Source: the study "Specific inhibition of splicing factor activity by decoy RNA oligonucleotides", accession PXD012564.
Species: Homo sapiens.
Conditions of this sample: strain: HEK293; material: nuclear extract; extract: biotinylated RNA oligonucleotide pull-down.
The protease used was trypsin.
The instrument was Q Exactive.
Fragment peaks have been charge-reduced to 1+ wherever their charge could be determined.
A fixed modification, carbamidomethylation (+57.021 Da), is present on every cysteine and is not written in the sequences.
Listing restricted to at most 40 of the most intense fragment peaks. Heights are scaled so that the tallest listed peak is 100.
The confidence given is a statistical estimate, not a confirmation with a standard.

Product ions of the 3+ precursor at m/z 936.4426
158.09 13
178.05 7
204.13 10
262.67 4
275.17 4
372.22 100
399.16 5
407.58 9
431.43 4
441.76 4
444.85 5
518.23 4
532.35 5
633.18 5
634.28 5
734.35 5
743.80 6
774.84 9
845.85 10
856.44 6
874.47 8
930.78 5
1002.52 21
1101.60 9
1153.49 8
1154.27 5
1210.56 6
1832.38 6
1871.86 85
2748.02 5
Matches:
1. GGPPGQFHDNANGGQNGTVQEIM(ox)IPAGK	probable
Share of listed intensity explained: 45%
From protein: Far upstream element-binding protein 2 (KHSRP, Q92945)
Order taken from the database: G1-N16, G17-T18, E21-I24, G27-K28
Peaks accounted for: 204.13 = y2, 275.17 = y3, 372.22 = y4, 874.47 = y8, 1002.52 = y9, 1101.60 = y10, 774.84 = b16(2+), 1153.49 = b23-NH3(2+)